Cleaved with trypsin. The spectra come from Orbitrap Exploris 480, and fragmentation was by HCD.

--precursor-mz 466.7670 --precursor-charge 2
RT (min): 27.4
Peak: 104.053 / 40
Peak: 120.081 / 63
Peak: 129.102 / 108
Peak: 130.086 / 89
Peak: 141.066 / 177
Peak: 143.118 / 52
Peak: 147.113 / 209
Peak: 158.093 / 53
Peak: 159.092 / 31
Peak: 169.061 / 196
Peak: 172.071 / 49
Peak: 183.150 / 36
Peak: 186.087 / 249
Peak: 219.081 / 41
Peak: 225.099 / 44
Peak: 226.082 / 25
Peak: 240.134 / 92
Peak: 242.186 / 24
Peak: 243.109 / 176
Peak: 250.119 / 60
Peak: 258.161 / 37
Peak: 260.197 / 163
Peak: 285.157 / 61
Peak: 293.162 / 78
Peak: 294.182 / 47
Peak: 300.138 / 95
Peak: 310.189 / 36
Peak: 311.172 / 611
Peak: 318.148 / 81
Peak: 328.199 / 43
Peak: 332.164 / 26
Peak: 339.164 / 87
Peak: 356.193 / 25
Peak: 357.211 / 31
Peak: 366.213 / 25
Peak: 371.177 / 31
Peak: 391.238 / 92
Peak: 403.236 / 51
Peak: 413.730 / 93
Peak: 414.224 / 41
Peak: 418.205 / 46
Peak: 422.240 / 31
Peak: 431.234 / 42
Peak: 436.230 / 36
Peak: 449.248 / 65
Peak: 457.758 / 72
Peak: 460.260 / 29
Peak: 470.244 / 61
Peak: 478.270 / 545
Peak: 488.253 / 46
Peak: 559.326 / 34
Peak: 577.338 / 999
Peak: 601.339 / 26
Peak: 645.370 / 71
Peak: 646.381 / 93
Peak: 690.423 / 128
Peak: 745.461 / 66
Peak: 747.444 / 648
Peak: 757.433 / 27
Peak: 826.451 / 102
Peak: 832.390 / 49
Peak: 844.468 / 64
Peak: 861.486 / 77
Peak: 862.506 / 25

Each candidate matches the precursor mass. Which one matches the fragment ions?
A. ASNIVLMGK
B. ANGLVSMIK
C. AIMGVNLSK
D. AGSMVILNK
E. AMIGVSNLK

Option B. The b and y ions that match come to 2 for A, 11 for B, 2 for C, 2 for D and 3 for E.

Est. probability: 99%
Assigned peaks:
y5: 577.338
y7: 747.444
y4: 478.270
b2: 186.087
y1: 147.113
b2-NH3: 169.061
b3: 243.109
y2: 260.197
y6: 690.423
y1-H2O: 129.102
int(VSM-H2O): 300.138
y3: 391.238
y1-NH3: 130.086
b4-NH3: 339.164
int(VSM): 318.148
y8: 861.486
parent-H2O^2+: 457.758
y8-NH3: 844.468
int(NGL): 285.157
a2: 158.093
int(NG): 172.071
b3-H2O: 225.099
a4: 328.199
int(LVSM): 431.234
int(SM): 219.081
M immonium: 104.053
y5-H2O: 559.326
y8-H2O^2+: 422.240
int(GLVS): 357.211
y4-H2O: 460.260
int(SMI): 332.164
b4: 356.193
b3-NH3: 226.082
y2-H2O: 242.186